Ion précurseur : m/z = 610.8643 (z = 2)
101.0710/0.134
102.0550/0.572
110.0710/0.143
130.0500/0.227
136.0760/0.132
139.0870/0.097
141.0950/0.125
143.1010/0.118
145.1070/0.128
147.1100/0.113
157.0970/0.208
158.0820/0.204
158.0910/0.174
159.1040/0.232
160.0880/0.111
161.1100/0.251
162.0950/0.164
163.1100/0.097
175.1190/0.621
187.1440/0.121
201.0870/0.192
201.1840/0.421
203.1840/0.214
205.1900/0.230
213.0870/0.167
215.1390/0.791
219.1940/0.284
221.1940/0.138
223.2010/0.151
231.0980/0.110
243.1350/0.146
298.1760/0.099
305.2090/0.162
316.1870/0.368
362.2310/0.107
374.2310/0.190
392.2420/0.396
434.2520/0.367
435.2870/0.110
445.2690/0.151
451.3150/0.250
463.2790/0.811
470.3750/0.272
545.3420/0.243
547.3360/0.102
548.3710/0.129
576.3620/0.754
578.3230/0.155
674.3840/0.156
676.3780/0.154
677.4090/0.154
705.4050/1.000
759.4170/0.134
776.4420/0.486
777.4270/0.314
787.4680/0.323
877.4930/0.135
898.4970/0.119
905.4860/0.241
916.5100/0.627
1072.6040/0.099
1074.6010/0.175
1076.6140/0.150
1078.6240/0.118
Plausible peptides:
1) [+304.2054]-ELETVVAR, possible
2) [+304.2054]-ELETVGIR, possible
Different peptides fit this precursor.
Precursor neutral mass: 1219.714 Da
Peak annotations for the leading candidate:
175.1190 → y1+
545.3420 → y5+
674.3840 → y6+
787.4680 → y7+
434.2520 → b1+
547.3360 → b2+
676.3780 → b3+
777.4270 → b4+
158.0910 → y1-NH3+
759.4170 → b4-H2O+
102.0550 → immonium E

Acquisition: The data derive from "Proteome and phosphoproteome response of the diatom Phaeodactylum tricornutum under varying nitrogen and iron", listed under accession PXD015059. Species: Phaeodactylum tricornutum. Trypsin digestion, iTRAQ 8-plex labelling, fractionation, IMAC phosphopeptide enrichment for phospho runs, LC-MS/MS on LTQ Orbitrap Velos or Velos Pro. Sample details: material: cells. Digestion of the proteins employed trypsin. Acquisition was done on LTQ Orbitrap Velos.